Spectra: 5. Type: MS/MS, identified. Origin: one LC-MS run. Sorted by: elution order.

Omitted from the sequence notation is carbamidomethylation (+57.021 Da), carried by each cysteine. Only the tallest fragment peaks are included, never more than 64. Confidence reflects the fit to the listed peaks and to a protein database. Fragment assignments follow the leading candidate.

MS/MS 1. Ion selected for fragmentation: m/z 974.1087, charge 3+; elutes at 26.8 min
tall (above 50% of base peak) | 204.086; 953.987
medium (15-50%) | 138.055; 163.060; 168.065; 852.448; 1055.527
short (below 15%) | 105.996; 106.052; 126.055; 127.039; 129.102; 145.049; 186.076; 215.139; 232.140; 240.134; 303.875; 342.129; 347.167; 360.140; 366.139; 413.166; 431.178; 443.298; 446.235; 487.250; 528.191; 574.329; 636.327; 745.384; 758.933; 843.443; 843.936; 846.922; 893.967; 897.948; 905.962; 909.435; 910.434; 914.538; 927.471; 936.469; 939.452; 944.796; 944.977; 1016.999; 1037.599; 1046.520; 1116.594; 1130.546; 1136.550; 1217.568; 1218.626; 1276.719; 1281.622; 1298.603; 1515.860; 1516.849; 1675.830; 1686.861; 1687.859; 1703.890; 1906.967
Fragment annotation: 138.055 [HexNAc fragment] | 168.065 [HexNAc-2H2O] | 186.076 [HexNAc-H2O] | 204.086 [HexNAc] | 215.139 [b2] | 232.140 [y2] | 347.167 [y3] | 366.139 [HexHexNAc] | 446.235 [y4] | 487.250 [b5] | 528.191 [Hex2HexNAc] | 574.329 [y5] | 636.327 [y12-NH3++] | 745.384 [y14++] | 852.448 [Y0++] | 914.538 [y8] | 953.987 [Y1++] | 1055.527 [Y2++] | 1116.594 [y10] | 1136.550 [Y3++] | 1298.603 [Y5++] | 1703.890 [Y0] | 1906.967 [Y1]
Leading candidate: ITSN[Glycan:HexNAc2Hex5]ATSDLNIKVDGR
Match confidence: 90%
Protein's organism: Homo sapiens

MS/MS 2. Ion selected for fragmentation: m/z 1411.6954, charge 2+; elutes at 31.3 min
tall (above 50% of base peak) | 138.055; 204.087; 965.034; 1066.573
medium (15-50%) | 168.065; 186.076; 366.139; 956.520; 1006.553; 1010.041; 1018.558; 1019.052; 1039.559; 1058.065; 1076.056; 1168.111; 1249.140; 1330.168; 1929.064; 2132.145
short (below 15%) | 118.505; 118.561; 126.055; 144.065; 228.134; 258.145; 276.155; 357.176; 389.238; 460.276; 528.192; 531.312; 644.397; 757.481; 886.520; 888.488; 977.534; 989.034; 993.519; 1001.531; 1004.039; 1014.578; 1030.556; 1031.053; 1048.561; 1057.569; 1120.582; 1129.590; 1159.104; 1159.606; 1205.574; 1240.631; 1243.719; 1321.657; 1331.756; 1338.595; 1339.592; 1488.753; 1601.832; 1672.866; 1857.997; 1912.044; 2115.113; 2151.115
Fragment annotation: 138.055 [HexNAc fragment] | 144.065 [HexNAc fragment] | 168.065 [HexNAc-2H2O] | 186.076 [HexNAc-H2O] | 204.087 [HexNAc] | 228.134 [b2] | 258.145 [y2-H2O] | 276.155 [y2] | 357.176 [b3] | 366.139 [HexHexNAc] | 389.238 [y3] | 460.276 [y4] | 528.192 [Hex2HexNAc] | 531.312 [y5] | 644.397 [y6] | 757.481 [y7] | 886.520 [y8] | 965.034 [Y0++] | 1014.578 [y9] | 1066.573 [Y1++] | 1168.111 [Y2++] | 1243.719 [y11] | 1249.140 [Y3++] | 1330.168 [Y4++] | 1929.064 [Y0] | 2132.145 [Y1]
Leading candidate: NLEKN[Glycan:HexNAc2Hex3]STKQEILAALEK isolated at M+1
Match confidence: 90%
Protein's organism: Homo sapiens

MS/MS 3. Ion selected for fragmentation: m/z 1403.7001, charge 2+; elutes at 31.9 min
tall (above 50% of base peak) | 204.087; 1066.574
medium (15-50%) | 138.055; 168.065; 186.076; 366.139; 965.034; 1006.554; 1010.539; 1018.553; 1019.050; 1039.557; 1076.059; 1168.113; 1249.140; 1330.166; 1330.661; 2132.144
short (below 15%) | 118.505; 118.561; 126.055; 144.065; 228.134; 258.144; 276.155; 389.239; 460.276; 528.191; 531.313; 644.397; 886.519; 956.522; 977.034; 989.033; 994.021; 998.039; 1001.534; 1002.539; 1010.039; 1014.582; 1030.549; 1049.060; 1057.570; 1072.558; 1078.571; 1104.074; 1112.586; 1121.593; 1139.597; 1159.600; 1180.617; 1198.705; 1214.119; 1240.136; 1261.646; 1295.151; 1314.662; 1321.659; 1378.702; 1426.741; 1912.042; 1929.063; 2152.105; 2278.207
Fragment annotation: 138.055 [HexNAc fragment] | 144.065 [HexNAc fragment] | 168.065 [HexNAc-2H2O] | 186.076 [HexNAc-H2O] | 204.087 [HexNAc] | 228.134 [b2] | 258.144 [y2-H2O] | 276.155 [y2] | 366.139 [HexHexNAc] | 389.239 [y3] | 460.276 [y4] | 528.191 [Hex2HexNAc] | 531.313 [y5] | 644.397 [y6] | 886.519 [y8] | 965.034 [Y0++] | 1014.582 [y9] | 1066.574 [Y1++] | 1139.597 [Y1+Fuc++] | 1168.113 [Y2++] | 1249.140 [Y3++] | 1330.166 [Y4++] | 1330.661 [Y4++ M+1] | 1929.063 [Y0] | 2132.144 [Y1] | 2278.207 [Y1+Fuc]
Leading candidate: NLEKN[Glycan:HexNAc2Hex2Fuc1]STKQEILAALEK isolated at M+1
Match confidence: 90%
Protein's organism: Homo sapiens

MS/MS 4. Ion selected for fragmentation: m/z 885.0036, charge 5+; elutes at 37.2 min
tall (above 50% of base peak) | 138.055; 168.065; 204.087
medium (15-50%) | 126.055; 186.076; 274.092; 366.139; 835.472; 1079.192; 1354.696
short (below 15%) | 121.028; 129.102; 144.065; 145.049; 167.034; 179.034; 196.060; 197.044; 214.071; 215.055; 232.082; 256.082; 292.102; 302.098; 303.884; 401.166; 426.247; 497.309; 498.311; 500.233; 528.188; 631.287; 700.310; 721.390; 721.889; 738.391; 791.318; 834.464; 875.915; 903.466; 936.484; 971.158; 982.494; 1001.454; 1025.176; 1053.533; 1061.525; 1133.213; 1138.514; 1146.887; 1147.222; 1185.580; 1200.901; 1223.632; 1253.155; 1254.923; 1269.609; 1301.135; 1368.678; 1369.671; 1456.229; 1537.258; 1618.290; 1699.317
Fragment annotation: 129.102 [y1-H2O] | 138.055 [HexNAc fragment] | 144.065 [HexNAc fragment] | 168.065 [HexNAc-2H2O] | 186.076 [HexNAc-H2O] | 204.087 [HexNAc] | 274.092 [NeuAc-H2O] | 292.102 [NeuAc] | 366.139 [HexHexNAc] | 426.247 [y4] | 528.188 [Hex2HexNAc] | 631.287 [b5] | 791.318 [b6] | 903.466 [Y1+++] | 971.158 [Y2+++] | 982.494 [b17-NH3++] | 1001.454 [b8] | 1025.176 [Y3+++] | 1079.192 [Y4+++] | 1133.213 [Y5+++] | 1185.580 [b10] | 1253.155 [Y0++] | 1354.696 [Y1++] | 1456.229 [Y2++] | 1537.258 [Y3++] | 1618.290 [Y4++] | 1699.317 [Y5++]
Leading candidate: KVCQDCPLLAPLN[Glycan:HexNAc4Hex5NeuAc1]DTRVVHAAK isolated at M+2
Match confidence: 90%
Protein's organism: Homo sapiens

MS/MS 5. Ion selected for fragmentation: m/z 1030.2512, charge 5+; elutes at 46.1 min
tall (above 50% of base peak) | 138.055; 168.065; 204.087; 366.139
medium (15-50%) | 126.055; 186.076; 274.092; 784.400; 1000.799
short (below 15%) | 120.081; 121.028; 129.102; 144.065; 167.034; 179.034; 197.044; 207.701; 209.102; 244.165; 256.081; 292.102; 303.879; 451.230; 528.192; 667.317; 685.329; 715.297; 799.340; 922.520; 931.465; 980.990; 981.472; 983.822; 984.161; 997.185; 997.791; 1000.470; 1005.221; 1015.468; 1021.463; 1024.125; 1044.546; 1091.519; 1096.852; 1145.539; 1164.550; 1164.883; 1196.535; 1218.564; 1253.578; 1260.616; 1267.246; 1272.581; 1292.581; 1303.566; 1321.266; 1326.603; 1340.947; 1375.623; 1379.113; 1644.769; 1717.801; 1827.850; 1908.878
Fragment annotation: 120.081 [imm. F] | 129.102 [y1-H2O] | 138.055 [HexNAc fragment] | 144.065 [HexNAc fragment] | 168.065 [HexNAc-2H2O] | 186.076 [HexNAc-H2O] | 204.087 [HexNAc] | 209.102 [b2] | 274.092 [NeuAc-H2O] | 292.102 [NeuAc] | 366.139 [HexHexNAc] | 451.230 [b4] | 528.192 [Hex2HexNAc] | 667.317 [b6-H2O] | 685.329 [b6] | 784.400 [b7] | 931.465 [b8] | 1021.463 [y19++] | 1044.546 [b9] | 1096.852 [Y1+++] | 1145.539 [Y1+Fuc+++] | 1164.550 [Y2+++] | 1164.883 [Y2+++ M+1] | 1218.564 [Y3+++] | 1260.616 [b11] | 1272.581 [Y4+++] | 1326.603 [b25++] | 1644.769 [Y1++] | 1717.801 [Y1+Fuc++]
Leading candidate: HAELSFVFLTDGVTGN[Glycan:HexNAc4Hex5Fuc1NeuAc1]DSLHESAHSMRK isolated at M+2
Match confidence: 90%
Protein's organism: Homo sapiens

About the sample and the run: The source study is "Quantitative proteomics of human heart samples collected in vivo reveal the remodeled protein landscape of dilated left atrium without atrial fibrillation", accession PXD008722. This sample is of Homo sapiens origin. Experimental condition: material: right atrium biopsy; clinical group: mitral valve regurgitation; fraction: 8. The proteins underwent trypsin digestion. Peptides were fragmented with HCD and the spectra were recorded on Q Exactive.